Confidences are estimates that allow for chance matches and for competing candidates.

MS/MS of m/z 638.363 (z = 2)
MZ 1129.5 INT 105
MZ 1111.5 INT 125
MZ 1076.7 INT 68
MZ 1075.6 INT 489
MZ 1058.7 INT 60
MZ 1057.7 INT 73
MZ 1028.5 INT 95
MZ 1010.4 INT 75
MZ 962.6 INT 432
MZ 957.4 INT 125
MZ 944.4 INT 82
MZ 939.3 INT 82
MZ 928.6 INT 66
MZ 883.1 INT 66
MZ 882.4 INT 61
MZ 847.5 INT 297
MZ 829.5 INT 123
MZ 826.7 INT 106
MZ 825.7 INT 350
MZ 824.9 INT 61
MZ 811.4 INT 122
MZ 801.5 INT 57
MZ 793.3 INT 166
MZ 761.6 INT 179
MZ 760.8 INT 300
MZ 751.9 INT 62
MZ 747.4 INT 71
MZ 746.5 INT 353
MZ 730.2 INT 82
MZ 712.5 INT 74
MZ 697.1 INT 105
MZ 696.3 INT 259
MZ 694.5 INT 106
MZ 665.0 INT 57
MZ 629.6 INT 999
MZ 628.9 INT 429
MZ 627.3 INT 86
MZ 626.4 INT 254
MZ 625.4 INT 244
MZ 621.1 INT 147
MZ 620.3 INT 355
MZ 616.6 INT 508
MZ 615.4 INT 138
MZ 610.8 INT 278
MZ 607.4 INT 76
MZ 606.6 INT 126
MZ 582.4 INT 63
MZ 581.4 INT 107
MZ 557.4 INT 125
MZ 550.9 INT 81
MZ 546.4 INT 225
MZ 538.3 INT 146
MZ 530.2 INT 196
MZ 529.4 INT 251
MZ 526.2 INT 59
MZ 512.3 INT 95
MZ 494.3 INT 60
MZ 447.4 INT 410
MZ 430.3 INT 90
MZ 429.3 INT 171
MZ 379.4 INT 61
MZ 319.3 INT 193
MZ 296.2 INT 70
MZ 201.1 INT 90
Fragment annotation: 319.3 = y3; 447.4 = y4; 546.4 = y5; 746.5 = y7; 847.5 = y8; 962.6 = y9; 1075.6 = y10; 538.3 = y10(2+); 201.1 = b2; 429.3 = b4; 829.5 = b8; 1028.5 = b10; 1057.7 = y10-H2O; 296.2 = b3-H2O; 512.3 = b5-H2O; 625.4 = b6-H2O; 712.5 = b7-H2O; 801.5 = a8; 529.4 = y5-NH3 or y10-H2O(2+); 615.4 = y6-H2O or a6; 629.6 = precursor-H2O(2+); 747.4 = y7 M+1; 1076.7 = y10 M+1
Candidate: VTLDTLSVQATK (very strong)
Molecular formula: C55H98N14O20
Monoisotopic mass: 1274.7082 Da
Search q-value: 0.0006
Neutral mass: 1274.711 Da
Residues the ladder does not order: V1-T2, L6-S7, T11-K12

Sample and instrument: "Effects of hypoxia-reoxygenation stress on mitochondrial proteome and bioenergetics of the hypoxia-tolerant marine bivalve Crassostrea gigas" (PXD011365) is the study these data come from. Sample from Magallana gigas. Experimental condition: material: gill mitochondria. Digestion of the proteins employed trypsin. Method used for fragmentation: CID. Fragment tolerance: 0.5 m/z.